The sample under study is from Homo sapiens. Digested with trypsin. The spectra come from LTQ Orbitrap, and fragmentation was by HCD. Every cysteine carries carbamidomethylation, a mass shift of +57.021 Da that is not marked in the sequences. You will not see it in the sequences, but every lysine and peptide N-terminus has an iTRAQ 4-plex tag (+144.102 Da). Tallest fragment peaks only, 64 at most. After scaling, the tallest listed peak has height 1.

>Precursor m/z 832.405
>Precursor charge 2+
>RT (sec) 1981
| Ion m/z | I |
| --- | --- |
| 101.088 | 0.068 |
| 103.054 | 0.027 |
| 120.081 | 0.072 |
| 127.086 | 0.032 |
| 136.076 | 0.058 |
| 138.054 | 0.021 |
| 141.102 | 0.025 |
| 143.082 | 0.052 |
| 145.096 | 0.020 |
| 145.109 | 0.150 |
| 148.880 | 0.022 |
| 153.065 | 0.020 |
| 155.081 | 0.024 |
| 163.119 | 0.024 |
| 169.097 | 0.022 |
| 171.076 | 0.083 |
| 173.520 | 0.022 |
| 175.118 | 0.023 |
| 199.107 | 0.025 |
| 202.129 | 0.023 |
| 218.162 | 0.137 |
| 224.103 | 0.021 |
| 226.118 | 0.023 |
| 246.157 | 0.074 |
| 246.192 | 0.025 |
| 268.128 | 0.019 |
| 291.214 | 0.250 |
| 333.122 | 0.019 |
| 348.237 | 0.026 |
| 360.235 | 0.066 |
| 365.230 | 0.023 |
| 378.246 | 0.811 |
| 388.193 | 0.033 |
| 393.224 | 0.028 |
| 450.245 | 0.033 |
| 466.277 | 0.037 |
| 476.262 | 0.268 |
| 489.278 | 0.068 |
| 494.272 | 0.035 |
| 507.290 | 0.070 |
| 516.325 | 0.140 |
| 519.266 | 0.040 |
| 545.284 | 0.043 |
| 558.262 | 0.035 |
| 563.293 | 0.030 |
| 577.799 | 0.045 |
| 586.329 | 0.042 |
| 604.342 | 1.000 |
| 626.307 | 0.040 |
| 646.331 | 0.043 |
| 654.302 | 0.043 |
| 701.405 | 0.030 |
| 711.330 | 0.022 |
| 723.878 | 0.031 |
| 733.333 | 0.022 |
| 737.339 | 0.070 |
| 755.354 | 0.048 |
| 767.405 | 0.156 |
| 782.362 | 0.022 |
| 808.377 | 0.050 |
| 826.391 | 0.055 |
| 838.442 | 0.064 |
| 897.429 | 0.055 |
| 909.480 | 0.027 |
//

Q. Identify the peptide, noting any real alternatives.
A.
1. TFTCTAAYPESK	0.90

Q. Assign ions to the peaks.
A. 120.08 imm(F) | 136.08 imm(Y) | 143.08 int. AA | 145.11 whole tag | 218.16 a1 | 246.16 b1 | 291.21 y1 | 333.12 int. CTA | 360.24 y2-H2O | 365.23 a2 | 378.25 y2 | 393.22 b2 | 466.28 a3 | 476.26 b3-H2O | 489.28 y3-H2O | 494.27 b3 | 507.29 y3 | 586.33 y4-H2O | 604.34 y4 | 626.31 a4 | 654.30 b4 | 737.34 b5-H2O | 755.35 b5 | 767.41 y5 | 808.38 b6-H2O | 826.39 b6 | 838.44 y6 | 897.43 b7 | 909.48 y7

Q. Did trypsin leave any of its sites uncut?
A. No.

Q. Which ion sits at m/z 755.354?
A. The signal at m/z 755.354 corresponds to b5, namely the first 5 residues (TFTCT), charge 1+.